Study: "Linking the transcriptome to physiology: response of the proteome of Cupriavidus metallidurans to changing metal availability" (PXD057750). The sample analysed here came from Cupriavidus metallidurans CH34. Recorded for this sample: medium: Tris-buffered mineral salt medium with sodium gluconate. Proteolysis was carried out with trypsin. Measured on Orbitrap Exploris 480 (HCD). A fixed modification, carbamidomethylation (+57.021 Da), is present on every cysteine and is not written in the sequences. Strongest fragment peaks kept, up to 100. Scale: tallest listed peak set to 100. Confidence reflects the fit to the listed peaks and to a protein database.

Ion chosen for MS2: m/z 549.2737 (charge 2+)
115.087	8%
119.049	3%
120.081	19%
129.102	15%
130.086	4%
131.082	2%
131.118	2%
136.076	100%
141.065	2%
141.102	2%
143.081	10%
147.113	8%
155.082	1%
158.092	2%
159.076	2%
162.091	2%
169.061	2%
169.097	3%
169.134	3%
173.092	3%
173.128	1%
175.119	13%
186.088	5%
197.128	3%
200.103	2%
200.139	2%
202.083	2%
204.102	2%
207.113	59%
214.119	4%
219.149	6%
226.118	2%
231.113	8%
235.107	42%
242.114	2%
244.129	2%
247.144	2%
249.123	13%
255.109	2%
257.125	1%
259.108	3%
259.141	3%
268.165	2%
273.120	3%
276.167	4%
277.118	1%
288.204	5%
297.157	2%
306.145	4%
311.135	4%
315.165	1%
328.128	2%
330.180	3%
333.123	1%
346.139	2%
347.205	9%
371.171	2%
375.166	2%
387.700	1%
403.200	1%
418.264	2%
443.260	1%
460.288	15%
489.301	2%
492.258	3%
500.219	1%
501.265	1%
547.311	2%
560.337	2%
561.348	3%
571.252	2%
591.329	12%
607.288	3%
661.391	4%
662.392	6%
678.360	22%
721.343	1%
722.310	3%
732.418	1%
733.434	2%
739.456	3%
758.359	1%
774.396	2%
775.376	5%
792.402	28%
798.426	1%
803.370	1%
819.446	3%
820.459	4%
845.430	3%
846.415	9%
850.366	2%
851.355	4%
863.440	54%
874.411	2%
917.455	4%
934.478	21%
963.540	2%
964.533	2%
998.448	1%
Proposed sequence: YAANSMLATR - 99%
Modified residues: none
Precursor error: -0.6 ppm
Explained intensity: 69%
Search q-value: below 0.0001
Protein: UDP-glucose 6-dehydrogenase (ugd, Q1LQG4)
Position in protein: 216-225
Protein's organism: Cupriavidus metallidurans
Order taken from the database: none
Annotated peaks:
115.09: int AA-CO
136.08: Imm-Y
143.08: int AA
155.08: int AT-H2O
158.09: y1-NH3
173.09: int AT
175.12: y1
186.09: int AN
202.08: int NS
207.11: a2
235.11: b2
255.11: int ANS-H2O
257.13: int AAN
259.14: y2-NH3
273.12: int ANS
276.17: y2
306.15: b3
330.18: y3-NH3
333.12: int NSM
347.21: y3
387.70: y7-H2O²⁺
403.20: int SMLA
443.26: y4-NH3
460.29: y4
591.33: y5
678.36: y6
774.40: y7-H2O
775.38: y7-NH3
792.40: y7
845.43: y8-H2O
846.42: y8-NH3
863.44: y8
917.46: y9-NH3
934.48: y9
Apparently also in the isolation window: EFSATAAATVK/2 at m/z 548.29, with y1 147.11, b2 277.12, y4 418.26, y5 489.30, y6 560.34, y7 661.39